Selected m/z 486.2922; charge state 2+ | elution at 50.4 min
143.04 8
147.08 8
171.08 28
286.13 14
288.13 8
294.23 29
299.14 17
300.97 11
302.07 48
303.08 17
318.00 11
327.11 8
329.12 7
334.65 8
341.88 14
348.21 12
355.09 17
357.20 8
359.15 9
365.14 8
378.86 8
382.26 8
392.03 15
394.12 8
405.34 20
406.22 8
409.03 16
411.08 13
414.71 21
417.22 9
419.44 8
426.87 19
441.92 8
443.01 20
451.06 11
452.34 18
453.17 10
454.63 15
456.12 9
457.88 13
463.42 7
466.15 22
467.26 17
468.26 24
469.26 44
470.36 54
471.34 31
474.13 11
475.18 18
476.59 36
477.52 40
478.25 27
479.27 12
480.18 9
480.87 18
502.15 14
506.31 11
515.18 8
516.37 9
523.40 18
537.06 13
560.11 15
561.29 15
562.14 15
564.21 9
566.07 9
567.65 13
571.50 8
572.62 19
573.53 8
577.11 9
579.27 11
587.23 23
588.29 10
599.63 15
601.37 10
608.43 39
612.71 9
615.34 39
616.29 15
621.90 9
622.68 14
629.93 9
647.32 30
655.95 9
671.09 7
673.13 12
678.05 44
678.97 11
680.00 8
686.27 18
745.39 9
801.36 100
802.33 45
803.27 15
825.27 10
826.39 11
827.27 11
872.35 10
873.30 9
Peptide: VADALELIK 0.99
Matched intensity: 25%
Assigned peaks:
801.36: y7
470.36: b5
802.33: y7 M+1
477.52: prec-H2O 2+
615.34: y5
171.08: b2
686.27: y6
616.29: y5 M+1
502.15: y4
286.13: b3
872.35: y8
143.04: a2
334.65: y6-H2O 2+
357.20: b4
147.08: y1
329.12: a4

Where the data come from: Enzyme: trypsin. Which fragmentation method? CID. Fragment tolerance: 0.5 m/z.